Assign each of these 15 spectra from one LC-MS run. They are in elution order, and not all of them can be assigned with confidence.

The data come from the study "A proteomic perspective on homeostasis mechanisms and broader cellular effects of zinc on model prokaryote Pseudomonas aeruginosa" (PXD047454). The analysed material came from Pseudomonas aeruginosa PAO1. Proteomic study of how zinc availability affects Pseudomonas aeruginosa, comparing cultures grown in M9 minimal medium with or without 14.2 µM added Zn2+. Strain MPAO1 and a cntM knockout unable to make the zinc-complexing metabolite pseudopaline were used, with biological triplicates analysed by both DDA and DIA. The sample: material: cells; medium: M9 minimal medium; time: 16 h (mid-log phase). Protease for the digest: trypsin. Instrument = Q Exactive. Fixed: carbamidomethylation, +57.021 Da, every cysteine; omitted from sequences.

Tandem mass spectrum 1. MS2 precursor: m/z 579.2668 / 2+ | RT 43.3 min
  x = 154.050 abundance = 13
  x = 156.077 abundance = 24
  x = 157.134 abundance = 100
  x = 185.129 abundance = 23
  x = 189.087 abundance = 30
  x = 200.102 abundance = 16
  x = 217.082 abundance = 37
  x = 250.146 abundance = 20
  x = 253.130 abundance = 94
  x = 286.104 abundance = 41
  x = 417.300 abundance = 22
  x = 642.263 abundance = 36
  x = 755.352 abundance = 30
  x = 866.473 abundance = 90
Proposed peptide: SESVITQCPH
Probability correct: 0.99
Formula: C47H76N14O18S
Protein: Zinc finger/thioredoxin putative domain-containing protein (PA4851, Q9HUW2)
Cleavage: one end was not made by the enzyme
Interpreted peaks: y2 at 253.130 | b3-H2O at 286.104 | b2 at 217.082 | y5 at 642.263 | y6 at 755.352 | a2 at 189.087 | y1 at 156.077

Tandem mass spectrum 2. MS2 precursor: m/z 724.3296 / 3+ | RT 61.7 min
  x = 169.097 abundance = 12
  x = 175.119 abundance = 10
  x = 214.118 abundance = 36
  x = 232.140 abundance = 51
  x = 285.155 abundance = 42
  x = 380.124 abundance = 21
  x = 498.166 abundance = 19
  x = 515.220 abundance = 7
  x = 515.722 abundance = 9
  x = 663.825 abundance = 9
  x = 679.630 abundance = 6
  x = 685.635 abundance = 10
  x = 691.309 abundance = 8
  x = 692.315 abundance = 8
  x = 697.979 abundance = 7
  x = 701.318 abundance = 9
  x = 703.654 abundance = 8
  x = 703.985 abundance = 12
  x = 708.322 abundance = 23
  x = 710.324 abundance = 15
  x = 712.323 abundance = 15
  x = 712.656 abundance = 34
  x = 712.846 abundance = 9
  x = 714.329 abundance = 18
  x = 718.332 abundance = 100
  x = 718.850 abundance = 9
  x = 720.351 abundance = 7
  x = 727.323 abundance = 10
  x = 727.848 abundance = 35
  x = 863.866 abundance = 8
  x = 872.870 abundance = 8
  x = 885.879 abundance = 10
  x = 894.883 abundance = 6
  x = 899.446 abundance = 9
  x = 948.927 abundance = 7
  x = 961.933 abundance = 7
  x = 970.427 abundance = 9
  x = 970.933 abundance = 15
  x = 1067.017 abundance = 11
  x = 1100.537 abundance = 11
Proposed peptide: VNAVGYGESRPVADNATAEGR with a calcium ion in place of two protons (+37.947 Da) (unlocalised)
Probability correct: 0.40
Interpreted peaks: precursor-H2O³⁺ at 718.332 | y2 at 232.140 | b3 at 285.155 | b2 at 214.118 | y19-NH3²⁺ at 970.933 | y11 at 1100.537 | b14²⁺ at 727.323 | y1 at 175.119 | y17-NH3²⁺ at 885.879 | y13-NH3²⁺ at 663.825 | b19²⁺ at 970.427 | y7-NH3 at 701.318 | y20³⁺ at 691.309

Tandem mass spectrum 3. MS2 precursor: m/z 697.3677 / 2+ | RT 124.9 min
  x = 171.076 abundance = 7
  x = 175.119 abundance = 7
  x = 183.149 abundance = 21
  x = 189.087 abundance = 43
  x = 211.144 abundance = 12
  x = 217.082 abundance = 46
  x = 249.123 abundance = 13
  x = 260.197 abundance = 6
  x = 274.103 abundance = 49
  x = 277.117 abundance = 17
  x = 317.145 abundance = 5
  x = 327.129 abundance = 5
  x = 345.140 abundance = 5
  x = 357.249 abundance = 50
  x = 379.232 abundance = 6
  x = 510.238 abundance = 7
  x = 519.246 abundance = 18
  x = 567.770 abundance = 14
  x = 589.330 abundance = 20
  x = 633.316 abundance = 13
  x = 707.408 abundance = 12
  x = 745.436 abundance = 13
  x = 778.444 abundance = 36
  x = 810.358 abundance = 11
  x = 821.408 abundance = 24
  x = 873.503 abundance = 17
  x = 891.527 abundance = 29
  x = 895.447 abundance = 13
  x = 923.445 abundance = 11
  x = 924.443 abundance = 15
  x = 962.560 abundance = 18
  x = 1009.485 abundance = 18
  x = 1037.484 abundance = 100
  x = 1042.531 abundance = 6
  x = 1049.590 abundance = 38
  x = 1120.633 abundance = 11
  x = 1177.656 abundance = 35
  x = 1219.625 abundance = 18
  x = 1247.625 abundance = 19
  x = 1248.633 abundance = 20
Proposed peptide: no peptide assigned

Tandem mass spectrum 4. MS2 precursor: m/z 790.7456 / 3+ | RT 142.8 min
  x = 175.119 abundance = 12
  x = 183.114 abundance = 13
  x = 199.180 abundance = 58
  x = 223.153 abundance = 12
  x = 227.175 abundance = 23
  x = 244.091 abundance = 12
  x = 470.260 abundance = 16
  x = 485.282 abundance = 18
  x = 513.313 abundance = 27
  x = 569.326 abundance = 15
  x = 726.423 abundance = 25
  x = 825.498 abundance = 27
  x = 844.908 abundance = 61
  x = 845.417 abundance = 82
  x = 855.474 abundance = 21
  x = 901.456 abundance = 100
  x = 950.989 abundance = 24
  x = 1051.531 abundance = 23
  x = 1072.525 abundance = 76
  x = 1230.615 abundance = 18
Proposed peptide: LIDQVLGEATPEQVEGGVPIQR with a sodium ion in place of a proton (+21.982 Da) (unlocalised)
Probability correct: 0.40
Interpreted peaks: y17²⁺ at 901.456 | y20²⁺ at 1072.525 | y16²⁺ at 844.908 | a2 at 199.180 | y4 at 513.313 | y7 at 726.423 | y18²⁺ at 950.989 | b2 at 227.175 | y8 at 855.474 | b4 at 470.260 | b5 at 569.326 | int. DQ at 244.091 | y1 at 175.119

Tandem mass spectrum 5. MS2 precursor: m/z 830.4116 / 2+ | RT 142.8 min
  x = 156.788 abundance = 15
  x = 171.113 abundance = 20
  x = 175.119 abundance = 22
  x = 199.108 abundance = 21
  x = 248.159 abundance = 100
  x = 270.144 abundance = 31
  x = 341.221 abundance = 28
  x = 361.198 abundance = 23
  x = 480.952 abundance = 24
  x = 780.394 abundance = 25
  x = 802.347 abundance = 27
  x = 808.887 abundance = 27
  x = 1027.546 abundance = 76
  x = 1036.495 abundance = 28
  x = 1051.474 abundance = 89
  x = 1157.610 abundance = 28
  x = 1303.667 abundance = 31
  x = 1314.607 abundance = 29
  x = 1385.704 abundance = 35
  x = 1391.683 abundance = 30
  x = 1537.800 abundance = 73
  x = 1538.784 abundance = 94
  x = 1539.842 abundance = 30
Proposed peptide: TPASFEPAIDYVVTK plus a sodium ion in place of a proton (+21.982 Da), site not determined
Probability correct: 0.40
Interpreted peaks: y2 at 248.159 | b10 at 1051.474 | y9 at 1027.546 | y11 at 1303.667 | b3 at 270.144 | b2 at 199.108 | a2 at 171.113

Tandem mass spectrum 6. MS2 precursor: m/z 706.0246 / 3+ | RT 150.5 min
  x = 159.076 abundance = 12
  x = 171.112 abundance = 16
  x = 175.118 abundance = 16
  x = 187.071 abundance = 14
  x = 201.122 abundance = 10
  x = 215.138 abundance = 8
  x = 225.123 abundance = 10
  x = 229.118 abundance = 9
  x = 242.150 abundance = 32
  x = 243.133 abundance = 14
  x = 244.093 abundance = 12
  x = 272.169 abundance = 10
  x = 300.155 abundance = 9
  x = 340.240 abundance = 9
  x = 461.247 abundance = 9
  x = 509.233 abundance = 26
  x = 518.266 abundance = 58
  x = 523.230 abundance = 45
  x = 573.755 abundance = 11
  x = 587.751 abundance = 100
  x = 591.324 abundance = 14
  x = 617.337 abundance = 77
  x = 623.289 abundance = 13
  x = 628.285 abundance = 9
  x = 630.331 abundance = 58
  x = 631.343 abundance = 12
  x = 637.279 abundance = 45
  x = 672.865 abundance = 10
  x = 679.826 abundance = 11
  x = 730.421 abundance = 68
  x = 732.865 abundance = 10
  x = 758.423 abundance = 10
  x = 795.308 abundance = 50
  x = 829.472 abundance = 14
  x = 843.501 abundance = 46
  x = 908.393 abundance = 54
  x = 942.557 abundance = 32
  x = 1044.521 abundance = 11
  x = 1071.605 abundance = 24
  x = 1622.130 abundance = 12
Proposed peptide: DAGLDVSDIHEVILVGGQTR plus a sodium ion in place of a proton (+21.982 Da), site not determined
Probability correct: 0.90
Protein: Chaperone protein DnaK (dnaK, Q9HV43)
Interpreted peaks: b11²⁺ at 587.751 | y6 at 617.337 | y7 at 730.421 | y5 at 518.266 | b9 at 908.393 | b8 at 795.308 | y8 at 843.501 | b12²⁺ at 637.279 | b10²⁺ at 523.230 | y9 at 942.557 | int. AGL at 242.150 | y10 at 1071.605 | y1 at 175.118 | int. GL at 171.112 | b2 at 187.071 | b3 at 244.093 | a2 at 159.076 | int. DI-CO at 201.122 | b12-H2O²⁺ at 628.285 | y4 at 461.247 | int. DI at 229.118

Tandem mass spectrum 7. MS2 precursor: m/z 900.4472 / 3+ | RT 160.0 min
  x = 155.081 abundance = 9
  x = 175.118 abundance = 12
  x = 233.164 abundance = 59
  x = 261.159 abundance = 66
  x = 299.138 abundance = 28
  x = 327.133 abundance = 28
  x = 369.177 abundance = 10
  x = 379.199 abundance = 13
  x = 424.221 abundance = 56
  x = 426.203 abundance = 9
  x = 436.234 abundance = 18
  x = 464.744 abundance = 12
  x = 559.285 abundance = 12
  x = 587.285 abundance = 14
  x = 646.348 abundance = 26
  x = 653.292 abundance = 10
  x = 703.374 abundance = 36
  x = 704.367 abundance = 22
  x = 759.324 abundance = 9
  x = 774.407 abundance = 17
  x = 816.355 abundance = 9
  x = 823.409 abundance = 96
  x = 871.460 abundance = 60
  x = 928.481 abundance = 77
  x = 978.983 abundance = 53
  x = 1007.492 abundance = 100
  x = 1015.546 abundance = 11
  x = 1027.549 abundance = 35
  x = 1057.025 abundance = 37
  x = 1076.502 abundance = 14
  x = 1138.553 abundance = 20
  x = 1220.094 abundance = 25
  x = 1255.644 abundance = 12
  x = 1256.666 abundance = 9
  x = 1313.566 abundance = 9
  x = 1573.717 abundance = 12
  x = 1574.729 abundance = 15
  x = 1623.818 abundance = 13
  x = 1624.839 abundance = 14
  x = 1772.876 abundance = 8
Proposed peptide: FIYYVGPVDPVGDEVVGPAGPTTATR + a sodium ion in place of a proton (+21.982 Da) (site open)
Probability correct: 0.90
Protein: Fumarate hydratase class I (PA4333, Q9HW68)
Interpreted peaks: y21²⁺ at 1007.492 | y10 at 928.481 | b2 at 261.159 | y9 at 871.460 | a2 at 233.164 | b3 at 424.221 | y20²⁺ at 978.983 | y22²⁺ at 1057.025 | y7 at 703.374 | y11 at 1027.549 | int. YY at 327.133 | int. YY-CO at 299.138 | y6 at 646.348 | y24²⁺ at 1220.094 | y23²⁺ at 1138.553 | y9²⁺ at 436.234 | y8 at 774.407 | b14 iso1 at 1574.729 | b9 at 1076.502 | b4 at 587.285 | y17 at 1623.818 | y1 at 175.118 | b14 at 1573.717 | a4 at 559.285 | y10²⁺ at 464.744 | int. PVGD at 369.177 | int. GP at 155.081 | int. YYV at 426.203

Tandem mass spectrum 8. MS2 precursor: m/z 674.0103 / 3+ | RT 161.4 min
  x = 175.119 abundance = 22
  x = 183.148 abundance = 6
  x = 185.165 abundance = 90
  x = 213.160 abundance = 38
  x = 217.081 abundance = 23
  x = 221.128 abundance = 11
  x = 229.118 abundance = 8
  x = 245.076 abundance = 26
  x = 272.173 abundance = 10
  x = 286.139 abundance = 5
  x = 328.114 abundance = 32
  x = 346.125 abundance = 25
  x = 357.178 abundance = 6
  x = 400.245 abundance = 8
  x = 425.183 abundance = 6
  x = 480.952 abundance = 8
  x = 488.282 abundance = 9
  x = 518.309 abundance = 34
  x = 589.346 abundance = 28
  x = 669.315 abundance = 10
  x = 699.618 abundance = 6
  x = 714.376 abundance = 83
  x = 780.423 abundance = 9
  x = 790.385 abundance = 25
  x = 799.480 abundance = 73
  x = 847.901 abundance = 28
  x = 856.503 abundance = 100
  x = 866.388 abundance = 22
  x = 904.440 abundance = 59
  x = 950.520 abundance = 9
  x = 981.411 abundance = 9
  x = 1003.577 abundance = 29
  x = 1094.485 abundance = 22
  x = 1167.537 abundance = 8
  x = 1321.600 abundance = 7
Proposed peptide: LVLDLETNGTLDPEEAIR, carrying a sodium ion in place of a proton (+21.982 Da) at an undetermined site
Probability correct: 0.40
Interpreted peaks: a2 at 185.165 | y6 at 714.376 | y16²⁺ at 904.440 | b2 at 213.160 | y15²⁺ at 847.901 | y14²⁺ at 790.385 | y1 at 175.119 | y12²⁺ at 669.315 | y4 at 488.282 | int. LD at 229.118

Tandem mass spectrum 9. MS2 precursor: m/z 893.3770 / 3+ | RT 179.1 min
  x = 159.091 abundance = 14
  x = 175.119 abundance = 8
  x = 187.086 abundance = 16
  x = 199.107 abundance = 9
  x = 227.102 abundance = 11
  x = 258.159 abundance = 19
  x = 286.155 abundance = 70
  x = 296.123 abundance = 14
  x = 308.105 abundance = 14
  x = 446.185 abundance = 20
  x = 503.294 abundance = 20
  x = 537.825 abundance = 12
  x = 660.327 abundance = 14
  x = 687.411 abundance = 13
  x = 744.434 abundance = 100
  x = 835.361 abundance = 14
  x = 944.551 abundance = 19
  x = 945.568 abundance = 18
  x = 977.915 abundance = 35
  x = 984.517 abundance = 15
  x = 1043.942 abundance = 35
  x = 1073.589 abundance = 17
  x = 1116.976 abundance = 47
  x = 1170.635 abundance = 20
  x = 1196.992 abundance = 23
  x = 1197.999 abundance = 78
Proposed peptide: VWCFMGDGECDEPESLGAISLAGR with a sodium ion in place of a proton (+21.982 Da); the site is not settled
Probability correct: 0.40
Interpreted peaks: y8 at 744.434 | b2 at 286.155 | y21²⁺ at 1116.976 | y19²⁺ at 977.915 | y22²⁺ at 1196.992 | b3 at 446.185 | y12 at 1170.635 | y5 at 503.294 | y10 at 944.551 | a2 at 258.159 | y11 at 1073.589 | int. CF at 308.105 | imm(W) at 159.091 | y7 at 687.411 | int. EP at 227.102 | int. EP-CO at 199.107 | y1 at 175.119

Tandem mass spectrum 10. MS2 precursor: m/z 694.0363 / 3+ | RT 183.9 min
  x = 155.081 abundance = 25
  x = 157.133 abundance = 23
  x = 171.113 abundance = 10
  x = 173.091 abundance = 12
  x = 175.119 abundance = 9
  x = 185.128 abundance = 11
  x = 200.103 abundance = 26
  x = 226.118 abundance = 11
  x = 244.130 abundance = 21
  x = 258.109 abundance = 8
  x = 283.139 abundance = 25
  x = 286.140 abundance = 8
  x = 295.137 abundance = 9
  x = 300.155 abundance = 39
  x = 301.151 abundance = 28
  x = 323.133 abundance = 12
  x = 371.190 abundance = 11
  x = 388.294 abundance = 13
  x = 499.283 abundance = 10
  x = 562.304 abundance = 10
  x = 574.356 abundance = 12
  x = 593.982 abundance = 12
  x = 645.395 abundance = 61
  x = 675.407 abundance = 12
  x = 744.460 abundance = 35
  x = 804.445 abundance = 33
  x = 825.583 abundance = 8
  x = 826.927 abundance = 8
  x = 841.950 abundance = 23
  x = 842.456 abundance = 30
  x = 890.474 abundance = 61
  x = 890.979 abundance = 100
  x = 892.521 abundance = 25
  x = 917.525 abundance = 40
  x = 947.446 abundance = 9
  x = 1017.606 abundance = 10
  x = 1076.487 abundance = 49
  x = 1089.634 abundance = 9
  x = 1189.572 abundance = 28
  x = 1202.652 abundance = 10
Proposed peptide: AGATPPTTLDELFVAADKLK, carrying a sodium ion in place of a proton (+21.982 Da) at an undetermined site
Probability correct: 0.90
Protein: Probable sugar-binding periplasmic protein (PA3190, Q9HZ48)
Interpreted peaks: y16²⁺ iso1 at 890.979 | y16²⁺ at 890.474 | y6 at 645.395 | b11 at 1076.487 | int. PTT at 300.155 | y7 at 744.460 | y15²⁺ iso1 at 842.456 | b12 at 1189.572 | b4 at 301.151 | b3 at 200.103 | int. AT-H2O at 155.081 | b4-H2O at 283.139 | y15²⁺ at 841.950 | int. DK at 244.130 | y3 at 388.294 | y5 at 574.356 | int. AT at 173.091 | int. VA at 171.113 | b10 at 947.446 | int. AAD at 258.109

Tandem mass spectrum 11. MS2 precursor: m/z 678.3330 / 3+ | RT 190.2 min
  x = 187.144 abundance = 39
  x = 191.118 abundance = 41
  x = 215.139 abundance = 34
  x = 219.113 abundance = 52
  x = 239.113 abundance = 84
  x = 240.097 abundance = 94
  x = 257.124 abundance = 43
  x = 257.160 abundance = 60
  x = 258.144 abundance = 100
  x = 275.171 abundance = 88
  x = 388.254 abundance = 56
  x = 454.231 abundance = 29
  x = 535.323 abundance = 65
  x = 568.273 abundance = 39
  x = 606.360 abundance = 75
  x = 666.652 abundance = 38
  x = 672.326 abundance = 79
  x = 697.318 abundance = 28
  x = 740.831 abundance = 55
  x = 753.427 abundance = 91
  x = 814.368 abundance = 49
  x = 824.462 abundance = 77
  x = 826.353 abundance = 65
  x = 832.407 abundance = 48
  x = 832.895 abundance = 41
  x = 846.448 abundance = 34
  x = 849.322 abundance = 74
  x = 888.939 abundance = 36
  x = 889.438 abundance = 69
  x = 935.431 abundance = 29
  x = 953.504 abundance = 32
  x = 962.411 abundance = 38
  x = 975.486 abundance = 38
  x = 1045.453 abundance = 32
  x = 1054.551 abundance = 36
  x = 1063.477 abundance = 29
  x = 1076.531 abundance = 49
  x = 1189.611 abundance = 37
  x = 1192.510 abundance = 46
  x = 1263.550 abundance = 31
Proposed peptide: QQLTDEELTEAFAFLQK, carrying a sodium ion in place of a proton (+21.982 Da) at an undetermined site
Probability correct: 0.90
Protein: Peptidyl-prolyl cis-trans isomerase (PA3262, Q9HYX8)
Interpreted peaks: y2-NH3 at 258.144 | b2-NH3 at 240.097 | y6 at 753.427 | y2 at 275.171 | b2-H2O at 239.113 | precursor-H2O³⁺ at 672.326 | y7 at 824.462 | y5 at 606.360 | y15²⁺ iso1 at 889.438 | y4 at 535.323 | b7-H2O at 826.353 | y2-H2O at 257.160 | y3 at 388.254 | int. AF at 219.113 | y9 at 1076.531 | b10-NH3 at 1192.510 | b2 at 257.124 | int. AF-CO at 191.118 | int. LT-CO at 187.144 | b5-H2O at 568.273 | y8 at 975.486 | y10 at 1189.611 | y15²⁺ at 888.939 | int. LT at 215.139 | b11-NH3 at 1263.550 | b4-NH3 at 454.231 | b6-H2O at 697.318

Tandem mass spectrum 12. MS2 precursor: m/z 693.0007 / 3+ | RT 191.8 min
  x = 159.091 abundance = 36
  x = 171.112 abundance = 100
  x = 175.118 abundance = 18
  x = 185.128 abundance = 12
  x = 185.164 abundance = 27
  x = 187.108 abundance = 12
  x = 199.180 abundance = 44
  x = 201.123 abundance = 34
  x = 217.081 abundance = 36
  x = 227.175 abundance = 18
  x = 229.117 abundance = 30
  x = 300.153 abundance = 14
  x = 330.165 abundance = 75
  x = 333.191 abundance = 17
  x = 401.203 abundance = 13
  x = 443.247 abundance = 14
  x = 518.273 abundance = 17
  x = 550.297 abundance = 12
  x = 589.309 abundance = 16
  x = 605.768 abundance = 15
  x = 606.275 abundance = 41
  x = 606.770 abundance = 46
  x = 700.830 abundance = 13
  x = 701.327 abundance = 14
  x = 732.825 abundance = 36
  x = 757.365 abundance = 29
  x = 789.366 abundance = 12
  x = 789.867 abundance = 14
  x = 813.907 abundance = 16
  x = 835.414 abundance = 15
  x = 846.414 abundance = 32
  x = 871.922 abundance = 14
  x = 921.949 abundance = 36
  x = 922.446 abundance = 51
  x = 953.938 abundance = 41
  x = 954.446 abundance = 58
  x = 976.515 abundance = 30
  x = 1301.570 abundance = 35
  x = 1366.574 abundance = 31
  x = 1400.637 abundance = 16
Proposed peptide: AVTDLLVSDLEYM[Oxidation]AGQWK + a sodium ion in place of a proton (+21.982 Da) (site open)
Probability correct: 0.40
Interpreted peaks: b2 at 171.112 | int. TDL at 330.165 | y16²⁺ iso1 at 954.446 | y16-CH4SO²⁺ iso1 at 922.446 | y16²⁺ at 953.938 | y12²⁺ at 732.825 | y16-CH4SO²⁺ at 921.949 | imm(W) at 159.091 | y11-CH4SO at 1301.570 | y13-CH4SO²⁺ at 757.365 | y4 at 518.273 | y2 at 333.191 | y12-CH4SO at 1400.637 | y5 at 589.309 | y7-CH4SO at 835.414 | int. TDLL at 443.247 | y12-CH4SO²⁺ iso1 at 701.327 | y13²⁺ iso1 at 789.867 | y12-CH4SO²⁺ at 700.830 | y13²⁺ at 789.366

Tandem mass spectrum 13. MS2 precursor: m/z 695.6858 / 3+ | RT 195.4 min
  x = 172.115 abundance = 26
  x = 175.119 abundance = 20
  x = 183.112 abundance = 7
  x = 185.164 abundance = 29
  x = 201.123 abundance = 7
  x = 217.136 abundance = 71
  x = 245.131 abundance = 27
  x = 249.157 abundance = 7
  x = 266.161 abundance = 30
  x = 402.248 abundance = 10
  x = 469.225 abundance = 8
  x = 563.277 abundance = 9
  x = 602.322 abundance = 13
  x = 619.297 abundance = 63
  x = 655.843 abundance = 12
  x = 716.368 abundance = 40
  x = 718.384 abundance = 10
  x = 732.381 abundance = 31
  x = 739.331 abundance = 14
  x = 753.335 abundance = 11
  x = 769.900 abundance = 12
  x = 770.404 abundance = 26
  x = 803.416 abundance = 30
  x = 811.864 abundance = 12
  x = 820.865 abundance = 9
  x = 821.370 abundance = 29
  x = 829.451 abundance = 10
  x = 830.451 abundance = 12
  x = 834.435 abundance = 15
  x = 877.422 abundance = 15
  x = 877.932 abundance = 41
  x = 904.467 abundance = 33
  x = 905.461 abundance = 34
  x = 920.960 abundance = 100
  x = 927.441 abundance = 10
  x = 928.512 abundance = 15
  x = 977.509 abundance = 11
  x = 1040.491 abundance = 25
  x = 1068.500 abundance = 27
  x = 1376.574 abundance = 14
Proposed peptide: MLSSQEVGTLITALGCGIGR with a sodium ion in place of a proton (+21.982 Da) (unlocalised)
Probability correct: 0.90
Protein: DNA gyrase subunit B (gyrB, Q9I7C2)
Interpreted peaks: y18²⁺ at 920.960 | a2 at 217.136 | y6 at 619.297 | y9 at 904.467 | y7 at 732.381 | y8 at 803.416 | b10 at 1068.500 | b2 at 245.131 | y1 at 175.119 | y15²⁺ at 769.900 | y19²⁺ at 977.509 | y4 at 402.248 | int. LS at 201.123 | int. LS-H2O at 183.112

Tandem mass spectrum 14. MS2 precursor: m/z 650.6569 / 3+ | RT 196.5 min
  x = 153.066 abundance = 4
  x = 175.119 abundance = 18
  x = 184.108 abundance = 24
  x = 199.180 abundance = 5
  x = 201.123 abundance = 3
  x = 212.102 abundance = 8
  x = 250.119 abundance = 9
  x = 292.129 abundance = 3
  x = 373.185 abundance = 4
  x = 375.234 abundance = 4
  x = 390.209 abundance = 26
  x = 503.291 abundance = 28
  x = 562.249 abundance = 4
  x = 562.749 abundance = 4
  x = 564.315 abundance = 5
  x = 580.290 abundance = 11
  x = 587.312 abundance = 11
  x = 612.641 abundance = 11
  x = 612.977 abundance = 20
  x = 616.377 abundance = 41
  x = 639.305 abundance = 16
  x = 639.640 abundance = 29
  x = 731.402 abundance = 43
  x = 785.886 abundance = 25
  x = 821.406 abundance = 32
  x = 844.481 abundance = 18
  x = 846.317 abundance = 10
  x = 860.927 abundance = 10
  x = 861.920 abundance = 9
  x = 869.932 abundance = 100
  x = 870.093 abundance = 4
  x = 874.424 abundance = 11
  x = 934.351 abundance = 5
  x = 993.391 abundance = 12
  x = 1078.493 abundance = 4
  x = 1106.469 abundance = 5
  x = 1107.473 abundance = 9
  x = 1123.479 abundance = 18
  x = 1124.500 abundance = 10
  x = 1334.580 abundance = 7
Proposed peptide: NPPAGEEEFLLDLITNR with a sodium ion in place of a proton (+21.982 Da) (unlocalised)
Probability correct: 0.90
Protein: Aconitate hydratase B (acnB, Q9I2V5)
Interpreted peaks: y15²⁺ at 869.932 | y6 at 731.402 | y5 at 616.377 | y14²⁺ at 821.406 | y4 at 503.291 | y3 at 390.209 | y13²⁺ at 785.886 | a2 at 184.108 | y16³⁺ iso1 at 612.977 | y1 at 175.119 | y7 at 844.481 | b9 at 993.391 | y15³⁺ at 580.290 | y16³⁺ at 612.641 | b8 at 846.317 | y15-H2O²⁺ at 860.927 | b2 at 212.102 | b12 at 1334.580 | b10 at 1106.469 | y3-NH3 at 373.185 | b3-NH3 at 292.129

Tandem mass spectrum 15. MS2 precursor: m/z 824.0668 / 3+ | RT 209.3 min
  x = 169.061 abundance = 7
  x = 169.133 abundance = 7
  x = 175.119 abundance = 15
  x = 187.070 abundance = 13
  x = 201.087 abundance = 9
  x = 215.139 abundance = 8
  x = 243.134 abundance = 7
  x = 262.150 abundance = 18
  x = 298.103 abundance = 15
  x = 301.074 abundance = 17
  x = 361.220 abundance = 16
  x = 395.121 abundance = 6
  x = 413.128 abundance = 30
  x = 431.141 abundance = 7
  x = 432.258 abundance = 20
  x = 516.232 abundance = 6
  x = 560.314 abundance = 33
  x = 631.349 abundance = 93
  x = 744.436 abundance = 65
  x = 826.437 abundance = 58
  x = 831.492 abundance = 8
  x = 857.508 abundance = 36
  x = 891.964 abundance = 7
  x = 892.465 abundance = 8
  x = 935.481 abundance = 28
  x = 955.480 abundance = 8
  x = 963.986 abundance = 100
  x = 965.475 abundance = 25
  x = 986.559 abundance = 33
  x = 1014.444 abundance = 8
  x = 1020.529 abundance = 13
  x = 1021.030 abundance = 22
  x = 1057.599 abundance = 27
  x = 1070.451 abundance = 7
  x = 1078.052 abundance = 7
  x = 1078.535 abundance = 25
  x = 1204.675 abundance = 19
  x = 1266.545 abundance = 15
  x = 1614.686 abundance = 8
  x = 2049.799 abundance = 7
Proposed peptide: none found